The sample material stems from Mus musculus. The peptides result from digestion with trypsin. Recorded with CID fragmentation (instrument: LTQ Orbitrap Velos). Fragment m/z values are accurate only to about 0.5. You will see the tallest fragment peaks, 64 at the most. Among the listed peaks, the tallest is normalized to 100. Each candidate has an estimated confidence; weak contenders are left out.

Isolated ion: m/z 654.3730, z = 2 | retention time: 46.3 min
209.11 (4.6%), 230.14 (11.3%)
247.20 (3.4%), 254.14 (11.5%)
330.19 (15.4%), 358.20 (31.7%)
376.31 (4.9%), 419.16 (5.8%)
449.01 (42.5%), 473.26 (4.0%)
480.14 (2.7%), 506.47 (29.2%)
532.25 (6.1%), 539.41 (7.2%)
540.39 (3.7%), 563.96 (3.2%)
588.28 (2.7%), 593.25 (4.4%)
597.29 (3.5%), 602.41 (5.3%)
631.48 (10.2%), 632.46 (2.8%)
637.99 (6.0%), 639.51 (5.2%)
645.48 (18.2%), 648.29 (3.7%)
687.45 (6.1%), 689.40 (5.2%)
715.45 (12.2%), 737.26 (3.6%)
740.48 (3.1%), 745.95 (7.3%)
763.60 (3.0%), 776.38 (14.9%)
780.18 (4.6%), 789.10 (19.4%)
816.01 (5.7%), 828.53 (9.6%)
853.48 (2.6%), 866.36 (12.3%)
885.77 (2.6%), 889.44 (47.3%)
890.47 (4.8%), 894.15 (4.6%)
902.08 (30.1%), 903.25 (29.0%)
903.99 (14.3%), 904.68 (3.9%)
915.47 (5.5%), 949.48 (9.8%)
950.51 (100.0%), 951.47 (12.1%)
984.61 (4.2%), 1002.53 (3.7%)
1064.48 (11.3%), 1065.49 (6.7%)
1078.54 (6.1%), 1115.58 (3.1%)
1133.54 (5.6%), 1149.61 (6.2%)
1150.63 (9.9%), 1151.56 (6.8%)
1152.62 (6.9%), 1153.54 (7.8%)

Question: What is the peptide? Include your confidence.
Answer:
* [+229.1629]-QPFILSSMR (0.99)

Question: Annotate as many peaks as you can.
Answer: {"a1": 330.19, "b1": 358.20, "y4": 480.14, "y5": 593.25, "b3": 602.41, "prec-H2O++": 645.48, "a4": 687.45, "y6-NH3": 689.40, "b4": 715.45, "b5": 828.53, "y7": 853.48, "b6": 915.47, "y8": 950.51, "y8 isotope": 951.47, "b7-H2O": 984.61, "b7": 1002.53, "b8-H2O": 1115.58, "b8": 1133.54}

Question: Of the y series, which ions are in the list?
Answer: y4, y5, y7 and y8.

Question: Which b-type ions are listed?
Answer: b1, b3, b4, b5, b6, b7 and b8.

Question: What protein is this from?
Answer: Maestro heat-like repeat-containing protein family member 1 (Mroh1, E0CZ22), residues 388 to 396.

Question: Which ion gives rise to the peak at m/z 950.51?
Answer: m/z: 950.51 | Ion: y8 | Description: the last 8 residues (PFILSSMR), charge 1+